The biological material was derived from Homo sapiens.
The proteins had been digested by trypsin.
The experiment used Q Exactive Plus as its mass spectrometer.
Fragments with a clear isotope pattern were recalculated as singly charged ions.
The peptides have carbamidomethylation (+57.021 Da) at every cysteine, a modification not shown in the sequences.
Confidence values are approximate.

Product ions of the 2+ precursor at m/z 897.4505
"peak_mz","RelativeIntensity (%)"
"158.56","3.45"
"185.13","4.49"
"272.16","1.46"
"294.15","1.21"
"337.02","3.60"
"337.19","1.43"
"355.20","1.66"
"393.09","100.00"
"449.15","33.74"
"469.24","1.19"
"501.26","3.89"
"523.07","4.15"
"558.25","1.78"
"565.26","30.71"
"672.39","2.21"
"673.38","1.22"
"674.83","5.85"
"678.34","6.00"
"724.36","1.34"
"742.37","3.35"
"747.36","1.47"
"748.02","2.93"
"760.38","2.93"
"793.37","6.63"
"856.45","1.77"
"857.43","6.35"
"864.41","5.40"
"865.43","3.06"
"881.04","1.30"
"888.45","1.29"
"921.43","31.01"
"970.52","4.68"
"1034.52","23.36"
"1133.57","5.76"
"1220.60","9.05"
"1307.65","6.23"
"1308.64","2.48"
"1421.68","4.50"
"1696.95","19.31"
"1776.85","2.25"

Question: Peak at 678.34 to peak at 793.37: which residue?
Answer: With a residue mass of 115.03, aspartate (D) matches the gap of 115.03.

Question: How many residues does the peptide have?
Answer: Number of residues: 18.

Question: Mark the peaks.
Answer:
  294.15 y2 +M(+15.99)K
  565.26 y5 +PSS
  678.34 y6 +L
  793.37 y7 +D
  864.41 y8 +A
  921.43 y9 +G
  1034.52 y10 +L
  1133.57 y11 +V
  1220.60 y12 +S
  1307.65 y13 +S
  1421.68 y14 +N
  185.13 b2 +LA
  272.16 b3 +S
  760.38 b8
  501.26 y5-CH4SO
  857.43 y9-CH4SO
  970.52 y10-CH4SO
  355.20 b4-H2O
  469.24 b5-H2O
  742.37 b8-H2O
  856.45 b9-NH3
  888.45 precursor-H2O++

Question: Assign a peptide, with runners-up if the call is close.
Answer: LASTNSSVLGADLPSSM(+15.99)K - firm, 99%

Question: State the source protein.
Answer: Treacle protein (TCOF1, Q13428), residues 105 to 122.